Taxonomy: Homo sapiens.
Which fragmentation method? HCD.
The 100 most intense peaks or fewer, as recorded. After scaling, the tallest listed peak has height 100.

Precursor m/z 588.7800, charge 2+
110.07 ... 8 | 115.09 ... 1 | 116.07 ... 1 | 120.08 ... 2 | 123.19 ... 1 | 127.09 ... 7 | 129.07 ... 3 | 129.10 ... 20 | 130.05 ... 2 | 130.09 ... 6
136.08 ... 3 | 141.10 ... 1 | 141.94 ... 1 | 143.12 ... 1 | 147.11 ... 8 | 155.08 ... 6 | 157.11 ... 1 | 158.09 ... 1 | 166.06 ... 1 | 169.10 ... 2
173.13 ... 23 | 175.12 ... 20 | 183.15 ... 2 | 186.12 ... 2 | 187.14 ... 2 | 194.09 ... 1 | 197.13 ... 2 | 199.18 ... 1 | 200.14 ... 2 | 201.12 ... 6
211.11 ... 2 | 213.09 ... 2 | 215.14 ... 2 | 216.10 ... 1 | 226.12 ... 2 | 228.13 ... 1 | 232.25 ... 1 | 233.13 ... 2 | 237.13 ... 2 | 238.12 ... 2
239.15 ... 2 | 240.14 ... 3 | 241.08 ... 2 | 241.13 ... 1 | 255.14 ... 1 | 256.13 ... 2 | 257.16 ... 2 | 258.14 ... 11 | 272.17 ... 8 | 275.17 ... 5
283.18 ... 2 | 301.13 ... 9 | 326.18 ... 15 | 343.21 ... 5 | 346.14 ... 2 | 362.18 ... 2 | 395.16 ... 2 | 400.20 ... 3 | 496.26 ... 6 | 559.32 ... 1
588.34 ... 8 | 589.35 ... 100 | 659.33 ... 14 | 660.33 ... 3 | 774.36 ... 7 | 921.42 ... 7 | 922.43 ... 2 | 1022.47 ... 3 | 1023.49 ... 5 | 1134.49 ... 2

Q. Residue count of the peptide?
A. Number of residues: 10.

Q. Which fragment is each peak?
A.
y1: 175.12
y5: 659.33
immonium H: 110.07
y2: 272.17
y7: 921.42
a2: 127.09
y6: 774.36
b2: 155.08
y4: 496.26
immonium Y: 136.08
y5 M+1: 660.33
y8: 1022.47
b3: 256.13
immonium F: 120.08
y7 M+1: 922.43
b3-H2O: 238.12
y1-NH3: 158.09
y2-NH3: 255.14
a3: 228.13
y1-H2O: 157.11

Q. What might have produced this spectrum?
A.
- GPTFDYSHPR, 90%

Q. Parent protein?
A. Beta-1,4-galactosyltransferase 3 (B4GALT3, O60512), residues 43 to 52.

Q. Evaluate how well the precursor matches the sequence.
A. Expected m/z 588.7753; deviation +8.0 ppm.